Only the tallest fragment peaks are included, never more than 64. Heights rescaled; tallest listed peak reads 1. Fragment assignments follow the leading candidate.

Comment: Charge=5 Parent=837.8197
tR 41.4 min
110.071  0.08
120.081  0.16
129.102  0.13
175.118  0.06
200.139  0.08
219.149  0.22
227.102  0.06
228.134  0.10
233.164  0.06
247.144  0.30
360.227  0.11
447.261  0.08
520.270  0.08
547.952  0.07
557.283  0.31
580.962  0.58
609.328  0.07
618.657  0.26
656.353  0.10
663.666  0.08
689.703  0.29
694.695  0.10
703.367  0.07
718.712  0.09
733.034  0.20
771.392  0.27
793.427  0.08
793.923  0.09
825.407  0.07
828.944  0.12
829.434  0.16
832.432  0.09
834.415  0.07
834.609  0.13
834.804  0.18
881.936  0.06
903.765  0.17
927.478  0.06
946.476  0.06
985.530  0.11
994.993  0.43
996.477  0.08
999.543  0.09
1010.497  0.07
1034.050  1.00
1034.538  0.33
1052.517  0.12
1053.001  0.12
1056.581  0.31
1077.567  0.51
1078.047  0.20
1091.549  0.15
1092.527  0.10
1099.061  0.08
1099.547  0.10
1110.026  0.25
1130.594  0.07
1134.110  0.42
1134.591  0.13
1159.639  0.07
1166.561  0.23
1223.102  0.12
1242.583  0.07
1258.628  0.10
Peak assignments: 175.118 is y1 +R; 703.367 is y11(2+); 825.407 is y13(2+) +DE; 881.936 is y14(2+) +L; 946.476 is y15(2+) +E; 994.993 is y16(2+) +P; 663.666 is y16(3+); 1052.517 is y17(2+) +D; 1110.026 is y18(2+) +D; 1166.561 is y19(2+) +L; 1223.102 is y20(2+) +L; 1258.628 is y21(2+) +A; 771.392 is b14(2+); 557.283 is b15(3+) +Q; 580.962 is b16(3+) +A; 927.478 is b17(2+) +L; 618.657 is b17(3+); 656.353 is b18(3+) +L; 694.695 is b19(3+) +D; 1099.061 is b20(2+) +D; 733.034 is b20(3+); 834.415 is precursor-17(5+); 110.071 is immonium H; 834.609 is precursor-17(5+)+i; 834.804 is precursor-17(5+)+2i
First choice: ERVPSGMHARPSVHQALLDDPELDEEISRIC[+71.0371]MDVLR
ID confidence: 0.35
Not ruled out: anything else (0.65)
Precursor neutral mass: 4184.062 Da

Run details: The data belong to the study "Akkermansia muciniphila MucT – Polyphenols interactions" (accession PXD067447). The specimen is from Akkermansia muciniphila ATCC BAA-835. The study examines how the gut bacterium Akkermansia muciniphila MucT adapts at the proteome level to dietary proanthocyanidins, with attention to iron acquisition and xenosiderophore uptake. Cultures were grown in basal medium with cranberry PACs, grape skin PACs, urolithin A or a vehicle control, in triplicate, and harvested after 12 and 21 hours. Conditions of this sample: strain: MucT (ATCC BAA-835); material: cells; medium: basal medium; treatment: vehicle control; time: 21 h. The digest was prepared with trypsin. Fragment spectra were generated by HCD and measured on Orbitrap Exploris 480.